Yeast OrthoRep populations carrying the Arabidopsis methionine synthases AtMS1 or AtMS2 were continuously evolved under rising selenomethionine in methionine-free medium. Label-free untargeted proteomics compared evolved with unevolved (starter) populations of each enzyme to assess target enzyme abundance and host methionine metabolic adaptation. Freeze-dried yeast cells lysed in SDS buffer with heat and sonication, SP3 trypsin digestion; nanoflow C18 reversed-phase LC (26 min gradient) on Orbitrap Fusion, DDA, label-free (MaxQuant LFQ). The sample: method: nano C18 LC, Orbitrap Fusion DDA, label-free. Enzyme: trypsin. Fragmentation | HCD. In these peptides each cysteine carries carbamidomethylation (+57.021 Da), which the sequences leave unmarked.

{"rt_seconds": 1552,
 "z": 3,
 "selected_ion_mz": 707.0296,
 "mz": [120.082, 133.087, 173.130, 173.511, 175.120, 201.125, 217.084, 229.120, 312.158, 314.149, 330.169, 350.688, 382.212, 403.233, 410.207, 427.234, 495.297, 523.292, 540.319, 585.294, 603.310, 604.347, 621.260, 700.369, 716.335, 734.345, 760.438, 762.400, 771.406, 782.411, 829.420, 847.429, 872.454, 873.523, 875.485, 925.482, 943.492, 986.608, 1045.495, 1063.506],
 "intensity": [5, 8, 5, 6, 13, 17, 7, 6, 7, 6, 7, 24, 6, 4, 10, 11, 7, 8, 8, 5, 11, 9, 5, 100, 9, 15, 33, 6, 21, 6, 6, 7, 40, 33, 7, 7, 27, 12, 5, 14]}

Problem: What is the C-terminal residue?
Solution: Arginine (R).

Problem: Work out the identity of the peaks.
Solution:
y1 175.12
y3 403.23
y6 700.37
y6^2 350.69
y7 771.41
y8 872.45
y9 943.49
b2 201.13
b3 330.17
b6 603.31
b7 734.35
b8 847.43
b10 1063.51
y9-H2O 925.48
b3-H2O 312.16
b6-H2O 585.29
b7-H2O 716.34
b8-H2O 829.42
b10-H2O 1045.50
a2 173.13
int SE 217.08
int DI 229.12

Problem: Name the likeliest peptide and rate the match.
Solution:
* ISETTAMITDIATAPAEIDR (almost certain)

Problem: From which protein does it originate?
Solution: Pyruvate decarboxylase isozyme 1 (PDC1, P06169), residues 132 to 151.

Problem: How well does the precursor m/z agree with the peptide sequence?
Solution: By calculation the m/z is 707.0244, which means an error of +7.3 ppm.

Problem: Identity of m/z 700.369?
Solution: mz=700.369; ion=y6; description=the last 6 residues (PAEIDR), charge 1+

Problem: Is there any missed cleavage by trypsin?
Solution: No, none.